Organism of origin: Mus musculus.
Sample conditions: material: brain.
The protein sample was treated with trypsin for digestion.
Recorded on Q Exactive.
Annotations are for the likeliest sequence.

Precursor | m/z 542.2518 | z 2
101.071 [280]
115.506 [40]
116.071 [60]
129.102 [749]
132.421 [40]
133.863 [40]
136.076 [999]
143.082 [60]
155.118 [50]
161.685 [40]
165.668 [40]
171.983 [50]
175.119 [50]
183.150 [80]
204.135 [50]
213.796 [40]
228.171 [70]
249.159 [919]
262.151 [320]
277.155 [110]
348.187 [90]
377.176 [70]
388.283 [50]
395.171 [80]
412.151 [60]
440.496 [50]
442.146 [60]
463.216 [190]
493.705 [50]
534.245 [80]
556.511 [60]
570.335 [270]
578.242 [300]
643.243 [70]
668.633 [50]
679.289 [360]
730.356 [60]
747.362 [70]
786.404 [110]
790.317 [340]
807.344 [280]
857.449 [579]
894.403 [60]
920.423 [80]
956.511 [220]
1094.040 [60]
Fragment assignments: y2 at 204.135, y4 at 348.187, y5 at 463.216, y6 at 578.242, y7 at 679.289, y8 at 807.344, y9 at 920.423, b2 at 277.155, y1-H2O at 129.102, y8-NH3 at 790.317, y8-H2O^2+ at 395.171, a2 at 249.159, imm. Q at 101.071, imm. Y at 136.076
Shortlist:
* YLQTN(deam)DGSGK [very strong, 99%]
Mods: deamidation on N5; Chemical formula: C45H70N12O19; Monoisotopic mass: 1082.4880 Da; Mass error: +0.9 ppm; Intensity explained: 62%; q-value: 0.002; Protein match: Echinoderm microtubule-associated protein-like 5 (Eml5, Q8BQM8); Organism: Mus musculus; Precursor neutral mass: 1082.489 Da